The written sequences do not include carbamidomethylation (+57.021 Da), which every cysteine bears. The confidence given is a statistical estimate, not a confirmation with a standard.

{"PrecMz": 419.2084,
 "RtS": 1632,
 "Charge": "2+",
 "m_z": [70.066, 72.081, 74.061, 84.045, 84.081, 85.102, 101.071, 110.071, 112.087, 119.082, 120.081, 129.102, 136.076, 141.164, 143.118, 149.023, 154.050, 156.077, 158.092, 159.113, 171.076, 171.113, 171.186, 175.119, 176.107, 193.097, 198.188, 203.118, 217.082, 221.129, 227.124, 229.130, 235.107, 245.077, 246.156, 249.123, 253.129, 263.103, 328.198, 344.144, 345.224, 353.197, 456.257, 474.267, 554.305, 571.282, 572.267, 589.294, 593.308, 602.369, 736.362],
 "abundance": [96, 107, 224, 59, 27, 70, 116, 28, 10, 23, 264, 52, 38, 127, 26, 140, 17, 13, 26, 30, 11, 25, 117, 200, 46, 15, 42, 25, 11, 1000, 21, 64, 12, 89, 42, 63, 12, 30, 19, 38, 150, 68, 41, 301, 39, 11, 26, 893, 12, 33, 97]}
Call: TFDEVAR - 0.99
Modifications: none; Precursor error: -0.7 ppm; Protein match: Glucose transport protein (GTP1, Q26579); Precursor neutral mass: 836.402 Da; Stretches of unproven order: none
Matched peaks: 221.13 [a2] | 589.29 [y5] | 474.27 [y4] | 120.08 [immonium F] | 74.06 [a1] | 175.12 [y1] | 345.22 [y3] | 72.08 [immonium V] | 736.36 [y6] | 245.08 [int(DE)] | 229.13 [y2-NH3] | 249.12 [b2] | 84.05 [immonium E-H2O] | 246.16 [y2] | 456.26 [y4-H2O] | 344.14 [int(DEV)] | 263.10 [int(FD)] | 143.12 [int(VA-CO)] | 572.27 [y5-NH3] | 158.09 [y1-NH3] | 171.11 [int(VA)] | 328.20 [y3-NH3] | 235.11 [int(FD-CO)] | 217.08 [int(DE-CO)] | 571.28 [y5-H2O] | 112.09 [immonium R-NH3]

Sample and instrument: Derived from Schistosoma mansoni. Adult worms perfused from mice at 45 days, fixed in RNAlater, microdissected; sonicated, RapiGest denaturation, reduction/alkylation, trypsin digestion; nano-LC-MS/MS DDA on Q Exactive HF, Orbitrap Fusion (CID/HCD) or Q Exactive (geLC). Recorded for this sample: material: esophageal fragment; time: adult, 45 days after mouse infection. Proteins were proteolysed with trypsin.